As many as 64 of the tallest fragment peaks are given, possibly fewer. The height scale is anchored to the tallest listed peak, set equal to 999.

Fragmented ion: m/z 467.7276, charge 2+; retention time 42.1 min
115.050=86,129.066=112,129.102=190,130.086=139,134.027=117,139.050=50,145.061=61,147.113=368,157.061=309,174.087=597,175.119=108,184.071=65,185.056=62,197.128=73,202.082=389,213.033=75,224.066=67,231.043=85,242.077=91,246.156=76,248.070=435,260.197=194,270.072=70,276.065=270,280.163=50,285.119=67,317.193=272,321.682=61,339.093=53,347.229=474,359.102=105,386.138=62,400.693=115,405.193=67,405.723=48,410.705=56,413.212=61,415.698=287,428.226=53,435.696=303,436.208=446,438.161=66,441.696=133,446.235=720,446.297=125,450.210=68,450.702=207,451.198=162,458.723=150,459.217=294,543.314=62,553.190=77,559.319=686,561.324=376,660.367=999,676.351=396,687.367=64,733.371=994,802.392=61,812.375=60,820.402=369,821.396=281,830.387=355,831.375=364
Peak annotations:
y_1 +K 147.113
y_2 +L 260.197
y_3 +S 347.229
y_4 +V 446.297
y_5 +S(+27.99) 561.324
y_6 +D 676.351
y_7 +G 733.371
y_8 +S 820.402
y_8(2+) 410.705
b_2 +NS 202.082
y_1-H2O 129.102
y_1-NH3 130.086
y_5-H2O 543.314
y_8-H2O 802.392
b_2-H2O 184.071
b_2-NH3 185.056
b_3-NH3 242.077
a_2 174.087
precursor-H2O(2+) 458.723
precursor-NH3(2+) 459.217
ID: NSGDS(+27.99)VSLK (90%)
Elemental formula: C37H63N11O17 | Share of listed intensity explained: 40% | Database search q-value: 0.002 | Taxon: Enterocloster citroniae | Neutral mass: 933.441 Da | Residues the ladder does not order: none

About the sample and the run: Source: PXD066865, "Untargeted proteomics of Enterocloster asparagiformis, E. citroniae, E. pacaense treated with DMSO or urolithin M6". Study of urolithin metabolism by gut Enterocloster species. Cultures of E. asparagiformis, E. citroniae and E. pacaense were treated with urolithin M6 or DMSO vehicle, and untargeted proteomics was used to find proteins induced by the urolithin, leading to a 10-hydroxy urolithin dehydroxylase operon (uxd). Sample conditions: material: cell lysate; treatment: vehicle (DMSO); time: 4 h. Enzyme used for proteolysis: trypsin. Acquired on Orbitrap Fusion.